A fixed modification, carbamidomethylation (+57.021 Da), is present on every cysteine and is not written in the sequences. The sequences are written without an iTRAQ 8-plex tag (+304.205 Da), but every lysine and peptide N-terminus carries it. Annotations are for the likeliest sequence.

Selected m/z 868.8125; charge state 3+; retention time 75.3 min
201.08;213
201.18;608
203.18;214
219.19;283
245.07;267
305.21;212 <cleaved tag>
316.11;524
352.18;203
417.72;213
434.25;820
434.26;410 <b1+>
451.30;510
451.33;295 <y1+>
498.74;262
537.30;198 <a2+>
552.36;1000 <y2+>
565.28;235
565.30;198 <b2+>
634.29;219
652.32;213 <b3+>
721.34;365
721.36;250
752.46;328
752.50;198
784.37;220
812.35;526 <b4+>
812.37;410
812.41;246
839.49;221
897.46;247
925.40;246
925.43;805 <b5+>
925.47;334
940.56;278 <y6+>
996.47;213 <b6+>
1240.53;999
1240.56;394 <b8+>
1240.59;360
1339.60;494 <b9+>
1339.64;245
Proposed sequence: EMSCIAEDVIIVTSSLTK - firm, 99%
Elemental formula: C98[13C]14H194N26[15N]2O37S2
Calculated monoisotopic mass: 2603.4012 Da
Explained intensity: 36%
Cleavages seen: 11 of 17
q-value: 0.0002
Taxon: Rattus norvegicus
Residues the ladder does not order: E7-D8, I10-V12, T13-L16

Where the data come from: Taxonomy: Rattus norvegicus. The study looks for brain proteins altered in sepsis-associated encephalopathy in a rat model. Rats got cecal ligation and puncture (CLP) or sham surgery, whole brains were taken 24 h later, and pooled brain lysates from both groups were compared by isobaric-labelled quantitative proteomics. Recorded for this sample: strain: Sprague-Dawley; material: whole brain tissue; time: 24 h after surgery; mixed groups: cecal ligation and puncture sepsis and sham surgery. The proteins underwent trypsin digestion. Acquired on TripleTOF 5600.